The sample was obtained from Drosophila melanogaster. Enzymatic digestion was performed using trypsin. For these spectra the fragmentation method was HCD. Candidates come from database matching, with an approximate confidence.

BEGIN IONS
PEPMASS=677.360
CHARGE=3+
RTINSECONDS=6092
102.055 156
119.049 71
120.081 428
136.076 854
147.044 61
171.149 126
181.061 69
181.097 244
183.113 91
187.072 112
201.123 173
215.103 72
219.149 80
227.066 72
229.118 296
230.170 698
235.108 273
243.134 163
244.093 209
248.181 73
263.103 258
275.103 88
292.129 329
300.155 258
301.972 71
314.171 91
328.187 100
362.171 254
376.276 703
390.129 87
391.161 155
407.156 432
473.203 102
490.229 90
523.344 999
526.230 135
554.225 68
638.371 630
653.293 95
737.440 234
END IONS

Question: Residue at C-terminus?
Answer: Lysine, symbol K.

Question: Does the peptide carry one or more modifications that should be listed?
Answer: Yes. Present: a TMT 6/10/11-plex tag on K15.

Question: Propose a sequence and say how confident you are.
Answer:
1) YQDFVIDALEVVDFK[+229.1629] (confidence 99%)

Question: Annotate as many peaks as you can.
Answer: 102.055 [imm. E] | 120.081 [imm. F] | 136.076 [imm. Y] | 187.072 [int DA] | 201.123 [int ID-CO] | 215.103 [int VD] | 229.118 [int ID] | 230.170 [cleaved tag] | 235.108 [int DF-CO] | 243.134 [int LE] | 244.093 [int QD] | 263.103 [int DF] | 275.103 [b2-NH3] | 292.129 [b2] | 300.155 [int IDA] | 314.171 [int ALE] | 328.187 [int VID] | 362.171 [int DFV] | 376.276 [y1] | 390.129 [b3-NH3] | 391.161 [int QDF] | 407.156 [b3] | 490.229 [int QDFV] | 523.344 [y2] | 526.230 [a4] | 554.225 [b4] | 638.371 [y3] | 653.293 [b5] | 737.440 [y4]